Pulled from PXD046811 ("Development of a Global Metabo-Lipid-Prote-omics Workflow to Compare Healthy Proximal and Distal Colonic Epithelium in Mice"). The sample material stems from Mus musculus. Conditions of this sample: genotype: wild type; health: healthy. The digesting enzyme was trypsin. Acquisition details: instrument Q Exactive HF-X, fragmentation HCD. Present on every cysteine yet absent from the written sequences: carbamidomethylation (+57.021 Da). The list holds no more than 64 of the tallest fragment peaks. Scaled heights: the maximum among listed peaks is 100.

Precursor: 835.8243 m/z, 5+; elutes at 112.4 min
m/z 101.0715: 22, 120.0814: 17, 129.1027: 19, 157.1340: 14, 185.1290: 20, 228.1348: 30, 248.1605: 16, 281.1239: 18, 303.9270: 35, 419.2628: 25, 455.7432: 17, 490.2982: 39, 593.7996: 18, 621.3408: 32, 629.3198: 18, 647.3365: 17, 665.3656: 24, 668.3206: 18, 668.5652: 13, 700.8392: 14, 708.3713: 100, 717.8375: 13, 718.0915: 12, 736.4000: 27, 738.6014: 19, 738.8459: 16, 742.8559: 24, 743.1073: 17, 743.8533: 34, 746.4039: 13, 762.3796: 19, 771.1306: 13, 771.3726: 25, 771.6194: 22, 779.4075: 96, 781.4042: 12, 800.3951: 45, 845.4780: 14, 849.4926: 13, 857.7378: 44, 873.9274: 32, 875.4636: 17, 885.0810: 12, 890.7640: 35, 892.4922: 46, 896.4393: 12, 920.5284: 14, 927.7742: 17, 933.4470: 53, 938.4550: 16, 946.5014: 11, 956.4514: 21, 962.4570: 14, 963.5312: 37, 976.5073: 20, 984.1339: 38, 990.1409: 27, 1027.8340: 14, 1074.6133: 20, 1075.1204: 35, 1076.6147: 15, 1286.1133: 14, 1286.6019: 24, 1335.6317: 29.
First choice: YGVKPHDIFEANDLFENTNHTQVQSTLLALASMAK[Carbamyl]TK
Confidence in the match: highly likely, 90%
Not ruled out: none
PTMs: carbamylation on K35 | Calculated mass: 4174.0793 Da | Backbone bonds with an ion: 20 of 36 | From protein: Calponin-1 (Cnn1, Q08091) | Position in protein: 98-134 | Species: Mus musculus | Precursor neutral mass: 4174.085 Da | Residues whose order the peaks leave open: Y1-I8, F9-E10, N12-D13, N17-Q22, T26-L27, T36-K37
Fragment ions: 101.0715 -> immonium Q, 120.0814 -> immonium F, 129.1027 -> y1-H2O, 157.1340 -> int LA-CO, 185.1290 -> int LA, 228.1348 -> int QV, 248.1605 -> y2, 419.2628 -> y3, 455.7432 -> b8^2, 490.2982 -> y4, 593.7996 -> b10^2, 621.3408 -> y5, 629.3198 -> b11^2, 708.3713 -> y6, 743.8533 -> b13^2, 762.3796 -> y7-NH3, 779.4075 -> y7, 800.3951 -> b14^2, 857.7378 -> b22^3, 873.9274 -> b15^2, 875.4636 -> y8-NH3, 890.7640 -> b23^3, 892.4922 -> y8, 933.4470 -> b24^3, 938.4550 -> b16^2, 946.5014 -> y9-NH3, 962.4570 -> b25^3, 963.5312 -> y9, 1076.6147 -> y10, 1286.1133 -> b22^2, 1335.6317 -> b23^2